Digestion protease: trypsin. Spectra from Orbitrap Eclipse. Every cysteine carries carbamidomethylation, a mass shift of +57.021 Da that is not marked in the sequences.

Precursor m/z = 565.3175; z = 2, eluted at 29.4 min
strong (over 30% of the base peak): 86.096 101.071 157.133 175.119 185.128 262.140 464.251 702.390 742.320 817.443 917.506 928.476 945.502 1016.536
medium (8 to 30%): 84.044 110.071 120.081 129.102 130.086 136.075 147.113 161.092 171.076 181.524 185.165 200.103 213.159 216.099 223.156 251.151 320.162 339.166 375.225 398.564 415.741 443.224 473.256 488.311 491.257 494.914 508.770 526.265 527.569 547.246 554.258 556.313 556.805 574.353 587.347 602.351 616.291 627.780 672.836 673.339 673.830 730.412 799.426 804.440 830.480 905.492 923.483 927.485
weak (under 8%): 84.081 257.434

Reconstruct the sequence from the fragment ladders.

Given a precursor m/z of 565.3175 and a charge of 2+, the neutral mass equals 1128.620 Da.

Take water plus a proton (19.018) as the start and read the y series from the C-terminus:
y1 147.113: +128.095 = K
y2 262.140: +115.027 = D
y3 375.225: +113.085 = L/I
y4 488.311: +113.086 = L/I
y5 602.351: +114.040 = N
y6 730.412: +128.061 = Q
y7 817.443: +87.031 = S
y8 945.502: +128.059 = Q
y9 1016.536: +71.034 = A
Delta mass, final y ion to intact peptide (MH+): 113.09 = L/I

The match is the peptide LAQSQNILDK. Its calculated mass is 1128.614 Da. The steps do not tell L from I, so the letters chosen there are not shown by the ladders.

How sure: 99%
Interpreted peaks: immonium Q-NH3 (84.04), immonium K-NH3 (84.08), immonium L/I (86.10), immonium Q (101.07), y1-H2O (129.10), y1-NH3 (130.09), y1 (147.11), a2 (157.13), b2 (185.13), internal AQ (200.10), internal QS (216.10), y2 (262.14), y3 (375.23), internal SQNI (443.22), y8-H2O^2 (464.25), y8^2 (473.26), y4 (488.31), y9^2 (508.77), precursor-H2O^2 (556.31), precursor-NH3^2 (556.81), y5 (602.35), y6 (730.41), y7-H2O (799.43), y7 (817.44), y8-H2O (927.49), y8-NH3 (928.48), y8 (945.50), y9 (1016.54)